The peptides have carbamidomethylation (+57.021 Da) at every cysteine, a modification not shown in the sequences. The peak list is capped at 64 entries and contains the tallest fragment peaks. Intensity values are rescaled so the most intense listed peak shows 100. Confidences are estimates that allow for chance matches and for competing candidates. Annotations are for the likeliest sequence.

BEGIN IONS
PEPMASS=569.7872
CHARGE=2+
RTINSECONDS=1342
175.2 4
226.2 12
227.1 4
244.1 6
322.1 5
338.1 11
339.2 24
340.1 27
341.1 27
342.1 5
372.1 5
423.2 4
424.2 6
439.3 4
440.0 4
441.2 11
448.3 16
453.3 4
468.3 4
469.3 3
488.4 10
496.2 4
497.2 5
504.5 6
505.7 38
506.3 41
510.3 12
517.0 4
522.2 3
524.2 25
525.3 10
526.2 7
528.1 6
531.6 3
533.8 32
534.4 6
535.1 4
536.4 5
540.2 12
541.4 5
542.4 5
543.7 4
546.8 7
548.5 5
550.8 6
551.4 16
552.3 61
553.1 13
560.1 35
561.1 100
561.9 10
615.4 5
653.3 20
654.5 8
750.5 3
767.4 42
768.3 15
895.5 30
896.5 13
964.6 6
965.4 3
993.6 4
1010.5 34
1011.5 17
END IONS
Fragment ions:
ion	m/z
precursor-H2O++	561.1
y(6)	767.4
y(8)++	505.7
y(8)	1010.5
y(7)	895.5
y(4)	524.2
y(5)	653.3
y(8) 13C	1011.5
y(7)++	448.3
y(6) 13C	768.3
y(7) 13C	896.5
b(2)-H2O	226.2
y(4) 13C	525.3
y(5) 13C	654.5
b(2)	244.1
b(8)	964.6
b(3)	372.1
y(2)	322.1
b(5)	615.4
y(8)-NH3	993.6
y(3)	453.3
b(4)-H2O	468.3
y(1)	175.2
b(8) 13C	965.4
Best candidate: KDKNEAMFR [99%]
PTMs: none; Calculated mass: 1137.5601 Da; Mass error: -0.2 ppm; Cleavages seen: 8 of 8; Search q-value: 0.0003; Species: Thermaerobacillus caldiproteolyticus; Residues whose order the peaks leave open: none

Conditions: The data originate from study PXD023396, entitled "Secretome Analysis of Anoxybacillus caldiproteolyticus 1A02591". The sample under study is from Thermaerobacillus caldiproteolyticus. Experimental condition: strain: 1A02591; material: culture supernatant (secretome); medium: casein medium (0.3% casein, 0.2% yeast extract, artificial seawater, pH 7.5); time: 12 h growth at 55°C; extract: TCA/acetone precipitated proteins, trypsin digest; genome: JAEILW000000000. The protease used was trypsin. Mass spectrometer LTQ Orbitrap Elite, fragmentation CID. Fragments were measured at unit resolution, so match them within 0.5 m/z.